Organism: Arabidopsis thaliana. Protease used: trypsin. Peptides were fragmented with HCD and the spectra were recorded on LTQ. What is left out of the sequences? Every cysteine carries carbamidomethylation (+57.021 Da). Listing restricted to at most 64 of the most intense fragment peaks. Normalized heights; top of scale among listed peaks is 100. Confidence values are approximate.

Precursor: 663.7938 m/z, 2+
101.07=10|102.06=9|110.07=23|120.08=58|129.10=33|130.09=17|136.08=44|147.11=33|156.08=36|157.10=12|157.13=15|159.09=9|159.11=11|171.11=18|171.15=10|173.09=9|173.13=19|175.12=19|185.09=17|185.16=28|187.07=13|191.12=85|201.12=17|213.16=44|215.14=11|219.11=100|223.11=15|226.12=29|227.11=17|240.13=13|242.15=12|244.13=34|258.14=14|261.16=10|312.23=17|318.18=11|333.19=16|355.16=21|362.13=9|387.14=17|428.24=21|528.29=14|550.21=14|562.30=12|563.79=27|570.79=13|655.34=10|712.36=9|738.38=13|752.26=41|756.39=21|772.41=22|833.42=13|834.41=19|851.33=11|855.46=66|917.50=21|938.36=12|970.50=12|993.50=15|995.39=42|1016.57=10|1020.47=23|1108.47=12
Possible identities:
1. AFLGSVSDYCAH | 0.99
PTMs: only the fixed ones
Share of listed intensity explained: 43%
Backbone bonds with an ion: 9 of 11
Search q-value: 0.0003
Observed mass: 1325.573 Da
Fragment ions: b2 (219.11), a2 (191.12), imm. F (120.08), imm. Y (136.08), y9 (995.39), y6 (752.26), y1 (156.08), internal GSV (244.13), internal GSV-18 (226.12), imm. H (110.07), y3 (387.14), y2 (227.11), y4 (550.21), internal LGS (258.14), internal LGS-18 (240.13), y8 (938.36), y10 (1108.47), y7 (851.33), internal FLG (318.18)